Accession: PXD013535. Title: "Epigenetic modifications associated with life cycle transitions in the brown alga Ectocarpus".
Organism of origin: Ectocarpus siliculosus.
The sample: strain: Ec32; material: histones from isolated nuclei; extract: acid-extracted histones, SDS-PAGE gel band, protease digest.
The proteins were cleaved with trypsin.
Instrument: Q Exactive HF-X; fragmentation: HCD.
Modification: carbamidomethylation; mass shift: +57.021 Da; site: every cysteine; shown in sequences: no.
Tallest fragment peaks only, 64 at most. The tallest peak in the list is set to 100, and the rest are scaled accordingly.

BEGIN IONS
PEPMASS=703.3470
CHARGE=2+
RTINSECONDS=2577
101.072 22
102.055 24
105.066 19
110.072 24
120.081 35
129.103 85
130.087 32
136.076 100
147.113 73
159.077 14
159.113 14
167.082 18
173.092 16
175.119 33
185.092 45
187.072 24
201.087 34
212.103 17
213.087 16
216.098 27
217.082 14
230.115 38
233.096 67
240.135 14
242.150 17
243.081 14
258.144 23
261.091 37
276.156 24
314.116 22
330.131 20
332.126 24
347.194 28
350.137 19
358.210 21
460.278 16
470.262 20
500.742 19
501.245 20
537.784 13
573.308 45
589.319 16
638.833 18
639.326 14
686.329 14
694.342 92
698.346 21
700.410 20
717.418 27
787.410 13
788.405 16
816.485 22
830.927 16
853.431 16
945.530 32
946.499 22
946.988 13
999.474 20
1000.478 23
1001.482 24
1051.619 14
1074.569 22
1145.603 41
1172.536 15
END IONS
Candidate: EMAEEVKEIAEK
Reliability: 0.99
Alternatives: none in contention
Chemical formula: C59H100N14O23S; Monoisotopic mass: 1404.6806 Da; Error: -0.9 ppm; Intensity explained: 50%; Backbone bonds with an ion: 11 of 11; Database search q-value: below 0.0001; Species: Ectocarpus siliculosus; Precursor neutral mass: 1404.679 Da
Peak annotations:
147.113: y1 +K
276.156: y2 +E
347.194: y3 +A
460.278: y4 +I
589.319: y5 +E
717.418: y6 +K
816.485: y7 +V
945.530: y8 +E
1074.569: y9 +E
537.784: y9++
1145.603: y10 +A
573.308: y10++
638.833: y11++ +M
261.091: b2 +EM
332.126: b3 +A
129.103: y1-H2O
130.087: y1-NH3
258.144: y2-H2O
243.081: b2-H2O
314.116: b3-H2O
102.055: a1
233.096: a2
694.342: precursor-H2O++
173.092: internal AE-CO
201.087: internal AE
330.131: internal AEE